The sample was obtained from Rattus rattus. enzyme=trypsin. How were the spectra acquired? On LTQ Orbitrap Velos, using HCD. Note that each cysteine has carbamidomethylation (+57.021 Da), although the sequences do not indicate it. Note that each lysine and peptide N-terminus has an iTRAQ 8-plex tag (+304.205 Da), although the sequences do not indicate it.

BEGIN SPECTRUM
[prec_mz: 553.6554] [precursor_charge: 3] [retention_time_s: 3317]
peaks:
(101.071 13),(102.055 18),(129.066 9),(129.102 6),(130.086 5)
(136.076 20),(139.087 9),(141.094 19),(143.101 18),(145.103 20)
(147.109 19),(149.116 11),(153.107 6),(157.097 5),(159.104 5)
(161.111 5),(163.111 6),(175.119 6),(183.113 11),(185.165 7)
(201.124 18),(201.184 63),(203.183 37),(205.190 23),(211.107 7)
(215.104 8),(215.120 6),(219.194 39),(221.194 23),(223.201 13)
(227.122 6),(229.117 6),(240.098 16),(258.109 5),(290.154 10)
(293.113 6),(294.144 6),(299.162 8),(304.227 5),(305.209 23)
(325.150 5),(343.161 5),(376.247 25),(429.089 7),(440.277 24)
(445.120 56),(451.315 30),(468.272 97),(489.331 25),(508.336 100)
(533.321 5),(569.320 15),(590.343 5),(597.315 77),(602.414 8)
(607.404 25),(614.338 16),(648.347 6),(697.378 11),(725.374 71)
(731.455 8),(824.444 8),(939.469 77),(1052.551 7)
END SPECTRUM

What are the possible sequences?
YEQVDLVGK
Probability: 99%

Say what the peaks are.
- immonium Q, 101.071
- immonium E, 102.055
- internal VG-CO, 129.102
- immonium Y, 136.076
- internal VG, 157.097
- internal DL-CO, 201.124
- internal VD, 215.104
- internal DL, 229.117
- internal EQ-H2O, 240.098
- internal EQ, 258.109
- intact tag, 305.209
- internal QVD, 343.161
- a(1), 440.277
- y(1), 451.315
- b(1), 468.272
- y(2), 508.336
- a(2), 569.320
- b(2), 597.315
- y(3), 607.404
- a(3), 697.378
- b(3), 725.374
- b(4), 824.444
- b(5), 939.469
- b(6), 1052.551

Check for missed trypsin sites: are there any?
Missed sites: 0.

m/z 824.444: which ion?
The ion at m/z 824.444 is b(4), corresponding to the first 4 residues (YEQV), charge 1+.

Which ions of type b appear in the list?
b1, b2, b3, b4, b5 and b6.

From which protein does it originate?
RNA helicase (Ddx50, D3ZG48, Rattus norvegicus), residues 342 to 350; the same sequence is also encoded elsewhere (other genes: 1).